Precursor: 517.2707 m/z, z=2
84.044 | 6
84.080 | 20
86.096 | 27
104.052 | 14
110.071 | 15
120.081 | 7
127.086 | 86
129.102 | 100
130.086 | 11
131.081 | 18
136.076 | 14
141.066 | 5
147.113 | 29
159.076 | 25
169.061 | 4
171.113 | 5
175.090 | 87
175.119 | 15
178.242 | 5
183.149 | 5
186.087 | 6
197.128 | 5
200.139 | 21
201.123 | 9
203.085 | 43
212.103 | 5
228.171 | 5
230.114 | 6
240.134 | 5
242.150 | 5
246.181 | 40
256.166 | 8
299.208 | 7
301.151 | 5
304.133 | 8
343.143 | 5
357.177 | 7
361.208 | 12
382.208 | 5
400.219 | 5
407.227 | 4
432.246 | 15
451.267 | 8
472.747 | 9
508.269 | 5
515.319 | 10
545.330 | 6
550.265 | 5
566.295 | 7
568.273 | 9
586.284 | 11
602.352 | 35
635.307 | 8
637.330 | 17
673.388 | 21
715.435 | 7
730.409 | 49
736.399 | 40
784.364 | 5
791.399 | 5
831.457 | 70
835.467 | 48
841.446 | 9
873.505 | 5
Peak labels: 147.113 (y1 +K), 246.181 (y2 +V), 361.208 (y3 +D), 432.246 (y4 +A), 545.330 (y5 +L), 602.352 (y6 +G), 673.388 (y7 +A), 730.409 (y8 +G), 831.457 (y9 +T), 203.085 (b2 +AM), 304.133 (b3 +T), 129.102 (y1-H2O), 130.086 (y1-NH3), 228.171 (y2-H2O), 407.227 (y9-H2O++), 472.747 (y10-H2O++), 343.143 (b4-H2O), 175.090 (a2), 508.269 (parent-H2O++), 131.081 (internal-TG-CO), 141.066 (internal-TG-H2O), 159.076 (internal-TG), 171.113 (internal-GL), 186.087 (internal-GAG), 212.103 (internal-TGA-H2O), 230.114 (internal-TGA), 242.150 (internal-AGL), 357.177 (internal-GLAD), 84.080 (imm K-NH3), 86.096 (imm L/I), 104.052 (imm M)
Best candidate: AMTGAGLADVK
Match confidence: almost certain, 99%
Also possible: none
Mods: none
Formula: C43H76N12O15S
Calculated mass: 1032.5274 Da
Share of listed intensity explained: 62%
Backbone bonds with an ion: 9 of 10
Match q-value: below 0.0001
Residues whose order the peaks leave open: A1-M2
Apparently also in the isolation window: AKVVADYLR (2+), giving 175.119 (y1), 200.139 (b2), 299.208 (b3), 451.267 (y3), 566.295 (y4), 637.330 (y5), 736.399 (y6), 835.467 (y7)

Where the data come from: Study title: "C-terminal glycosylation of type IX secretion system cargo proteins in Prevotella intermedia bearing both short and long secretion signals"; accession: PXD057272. organism=Prevotella intermedia ATCC 25611 = DSM 20706. Sample details: strain: ATCC 25611; medium: brain-heart infusion and tryptic soy broth with hemin, vitamin K and cysteine; time: 24 h growth. The peptides result from digestion with trypsin. Data acquired on Orbitrap Fusion Lumos.